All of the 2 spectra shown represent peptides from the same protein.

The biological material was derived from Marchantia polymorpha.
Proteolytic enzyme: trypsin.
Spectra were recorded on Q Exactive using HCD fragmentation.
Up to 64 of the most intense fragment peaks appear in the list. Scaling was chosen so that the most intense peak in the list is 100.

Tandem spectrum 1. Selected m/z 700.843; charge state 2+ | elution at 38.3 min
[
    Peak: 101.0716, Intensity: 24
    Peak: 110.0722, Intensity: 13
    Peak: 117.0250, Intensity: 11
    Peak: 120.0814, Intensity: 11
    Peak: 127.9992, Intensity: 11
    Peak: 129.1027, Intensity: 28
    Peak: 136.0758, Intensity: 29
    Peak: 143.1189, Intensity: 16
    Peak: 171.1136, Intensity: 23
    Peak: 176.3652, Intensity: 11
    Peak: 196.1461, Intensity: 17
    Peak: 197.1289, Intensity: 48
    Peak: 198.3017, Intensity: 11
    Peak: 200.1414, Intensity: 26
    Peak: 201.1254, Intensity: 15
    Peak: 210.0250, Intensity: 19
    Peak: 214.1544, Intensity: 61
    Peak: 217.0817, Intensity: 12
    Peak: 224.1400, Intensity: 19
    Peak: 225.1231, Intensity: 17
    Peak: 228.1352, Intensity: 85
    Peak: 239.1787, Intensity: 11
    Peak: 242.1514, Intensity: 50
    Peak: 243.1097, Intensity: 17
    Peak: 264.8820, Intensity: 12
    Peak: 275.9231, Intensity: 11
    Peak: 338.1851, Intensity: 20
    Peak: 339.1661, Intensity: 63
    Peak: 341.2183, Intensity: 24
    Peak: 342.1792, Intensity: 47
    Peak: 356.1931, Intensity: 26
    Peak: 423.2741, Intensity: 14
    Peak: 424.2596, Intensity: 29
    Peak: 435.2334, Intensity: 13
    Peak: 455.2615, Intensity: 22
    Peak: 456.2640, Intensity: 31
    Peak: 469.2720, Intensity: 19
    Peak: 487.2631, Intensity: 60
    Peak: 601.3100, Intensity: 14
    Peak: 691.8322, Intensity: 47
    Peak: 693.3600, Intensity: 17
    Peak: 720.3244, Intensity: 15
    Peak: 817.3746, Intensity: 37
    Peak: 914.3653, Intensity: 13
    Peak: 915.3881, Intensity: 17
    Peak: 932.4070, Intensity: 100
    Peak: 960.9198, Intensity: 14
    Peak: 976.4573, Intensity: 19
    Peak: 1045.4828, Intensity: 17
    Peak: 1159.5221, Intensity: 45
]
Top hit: QLNIDDTNPRQS
ID confidence: 99%
Other contenders: -
Peak identities: {"a1": 101.0716, "LN-CO internal": 200.1414, "a2": 214.1544, "y2-NH3": 217.0817, "b2-H2O": 224.1400, "b2-NH3": 225.1231, "LN internal": 228.1352, "b2": 242.1514, "b3-H2O": 338.1851, "b3-NH3": 339.1661, "LNI internal": 341.2183, "b3": 356.1931, "b4": 469.2720, "y4": 487.2631, "y5": 601.3100, "precursor-H2O²⁺": 691.8322, "y7": 817.3746, "y8-NH3": 915.3881, "y8": 932.4070, "y9": 1045.4828, "y10": 1159.5221}

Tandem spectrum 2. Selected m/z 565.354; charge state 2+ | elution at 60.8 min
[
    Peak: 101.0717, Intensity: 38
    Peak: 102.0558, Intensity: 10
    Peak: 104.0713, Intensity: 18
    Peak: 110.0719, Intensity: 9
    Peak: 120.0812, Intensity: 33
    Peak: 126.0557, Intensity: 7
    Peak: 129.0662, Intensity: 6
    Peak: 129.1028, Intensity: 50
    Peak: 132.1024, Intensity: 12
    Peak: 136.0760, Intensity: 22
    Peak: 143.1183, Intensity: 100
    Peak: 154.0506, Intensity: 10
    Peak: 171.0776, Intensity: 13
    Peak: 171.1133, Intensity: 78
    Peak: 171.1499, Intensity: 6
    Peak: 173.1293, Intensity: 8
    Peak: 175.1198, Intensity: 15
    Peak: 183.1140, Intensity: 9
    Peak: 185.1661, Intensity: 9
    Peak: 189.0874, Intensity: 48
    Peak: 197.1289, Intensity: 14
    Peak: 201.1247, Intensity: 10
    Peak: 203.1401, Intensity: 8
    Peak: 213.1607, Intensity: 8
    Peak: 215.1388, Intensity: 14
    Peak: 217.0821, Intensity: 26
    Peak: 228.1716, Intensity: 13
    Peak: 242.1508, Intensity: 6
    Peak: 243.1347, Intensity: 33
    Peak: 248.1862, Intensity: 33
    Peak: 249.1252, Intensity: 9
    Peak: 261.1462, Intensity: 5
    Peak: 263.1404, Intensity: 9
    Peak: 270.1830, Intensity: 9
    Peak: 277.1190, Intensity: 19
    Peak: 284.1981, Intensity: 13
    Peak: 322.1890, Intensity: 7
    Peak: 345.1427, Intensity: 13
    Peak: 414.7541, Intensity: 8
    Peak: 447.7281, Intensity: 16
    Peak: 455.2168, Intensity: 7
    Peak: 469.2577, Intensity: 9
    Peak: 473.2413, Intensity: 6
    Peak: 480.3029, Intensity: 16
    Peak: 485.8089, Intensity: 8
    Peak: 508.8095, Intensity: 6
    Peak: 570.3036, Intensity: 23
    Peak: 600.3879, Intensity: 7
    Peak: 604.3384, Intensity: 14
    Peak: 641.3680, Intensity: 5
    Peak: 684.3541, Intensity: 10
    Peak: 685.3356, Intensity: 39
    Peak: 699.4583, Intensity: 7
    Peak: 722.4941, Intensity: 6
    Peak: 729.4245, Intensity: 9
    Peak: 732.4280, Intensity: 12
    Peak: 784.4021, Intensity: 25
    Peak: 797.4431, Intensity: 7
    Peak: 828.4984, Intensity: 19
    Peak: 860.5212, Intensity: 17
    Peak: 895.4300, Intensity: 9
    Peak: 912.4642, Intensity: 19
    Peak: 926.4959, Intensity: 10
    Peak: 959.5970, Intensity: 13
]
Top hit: AVVKKPVFEL
ID confidence: 99%
Other contenders: -
Peak identities: {"Imm-E": 102.0558, "Imm-F": 120.0812, "y1": 132.1024, "a2": 143.1183, "b2": 171.1133, "y2-H2O": 243.1347, "y2": 261.1462, "b3": 270.1830, "PVFE internal": 473.2413, "y8²⁺": 480.3029, "y5": 604.3384, "b7": 722.4941, "y6": 732.4280, "y7": 860.5212, "y8": 959.5970}

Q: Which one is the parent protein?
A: C-CAP/cofactor C-like domain-containing protein (AXG93_613s1030, A0A176VNS2).

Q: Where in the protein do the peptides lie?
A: AVVKKPVFEL (356-365), QLNIDDTNPRQS (381-392).

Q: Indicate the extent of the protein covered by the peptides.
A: They account for 22 of the protein's 520 residues (4%).